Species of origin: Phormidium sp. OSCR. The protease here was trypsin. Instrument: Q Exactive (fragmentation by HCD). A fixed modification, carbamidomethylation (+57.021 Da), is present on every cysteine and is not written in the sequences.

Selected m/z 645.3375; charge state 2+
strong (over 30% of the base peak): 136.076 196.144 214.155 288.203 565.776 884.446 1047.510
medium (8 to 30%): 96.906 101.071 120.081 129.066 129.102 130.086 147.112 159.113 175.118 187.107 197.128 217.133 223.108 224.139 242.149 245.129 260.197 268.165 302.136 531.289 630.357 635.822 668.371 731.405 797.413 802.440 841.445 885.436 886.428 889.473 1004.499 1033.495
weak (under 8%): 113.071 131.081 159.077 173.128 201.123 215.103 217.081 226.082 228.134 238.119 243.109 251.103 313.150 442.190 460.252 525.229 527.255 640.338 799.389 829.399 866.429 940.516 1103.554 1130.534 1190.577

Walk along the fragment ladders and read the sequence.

In neutral form, the 2+ precursor at m/z 645.3375 has a mass of 1288.660 Da.

We read the y series from the C-terminus, starting from water plus a proton (19.018):
y1 175.118: +156.100 = R
y2 288.203: +113.085 = L/I
y4 460.252: +172.049 = a gap consistent with D + G
y5 531.289: +71.037 = A
y6 630.357: +99.068 = V
y7 731.405: +101.048 = T
y8 802.440: +71.035 = A
y9 889.473: +87.033 = S
y10 1004.499: +115.026 = D
Gap from the last y ion to MH+: 285.17 = an unassigned stretch

So far the sequence reads <285.17>DSATVA<172.049>LR, with masses in place of the unread parts. Read L as L or I.

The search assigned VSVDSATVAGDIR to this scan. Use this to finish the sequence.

Gap 285.17 -> VSV (285.169)
Gap 172.049 -> GD (172.048)
The peptide's calculated mass is 1288.662 Da.

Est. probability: 99%
Ions assigned: 175.118 y1+; 288.203 y2+; 460.252 y4+; 531.289 y5+; 630.357 y6+; 731.405 y7+; 802.440 y8+; 889.473 y9+; 1004.499 y10+; 187.107 b2+; 268.165 b3-H2O+; 159.113 a2+; 228.134 internal VAG; 302.136 internal SVD